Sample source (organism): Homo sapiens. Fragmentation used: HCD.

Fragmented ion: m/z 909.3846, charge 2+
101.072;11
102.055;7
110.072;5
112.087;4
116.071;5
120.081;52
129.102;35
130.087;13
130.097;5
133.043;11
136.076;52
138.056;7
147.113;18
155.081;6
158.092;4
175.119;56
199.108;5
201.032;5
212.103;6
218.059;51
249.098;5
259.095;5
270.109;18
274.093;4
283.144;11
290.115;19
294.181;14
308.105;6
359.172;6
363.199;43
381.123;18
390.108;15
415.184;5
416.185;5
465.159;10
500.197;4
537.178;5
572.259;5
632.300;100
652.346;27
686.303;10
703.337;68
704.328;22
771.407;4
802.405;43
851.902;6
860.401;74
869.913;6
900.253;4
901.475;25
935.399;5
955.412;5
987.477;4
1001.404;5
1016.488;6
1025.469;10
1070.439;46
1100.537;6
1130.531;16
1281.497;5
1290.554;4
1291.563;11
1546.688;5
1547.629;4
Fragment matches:
- y1, 175.119
- y3, 363.199
- y6, 632.300
- y7, 703.337
- y8, 802.405
- y9, 901.475
- b2, 218.059
- b3, 381.123
- y1-NH3, 158.092
- int(PG), 155.081
- int(PGD), 270.109
- int(FC[Carbamidomethyl]), 308.105
- int(C[Carbamidomethyl]ND), 390.108
- int(FC[Carbamidomethyl]ND), 537.178
- Imm-R-NH3, 112.087
- Imm-F, 120.081
- Imm-C(cam), 133.043
- Imm-Y, 136.076
Best match: GC[Carbamidomethyl]YFC[Carbamidomethyl]NDVVAPGDSTR (0.99)
PTMs: carbamidomethylation on C2 and carbamidomethylation on C5 | Chemical formula: C75H112N22O27S2 | Theoretical neutral mass: 1816.7509 Da | Precursor mass error: +2.1 ppm | Bonds covered: 8 of 15 | Taxon: Homo sapiens | Residues whose order the peaks leave open: G1-C2, F4-D7, P11-D13, S14-T15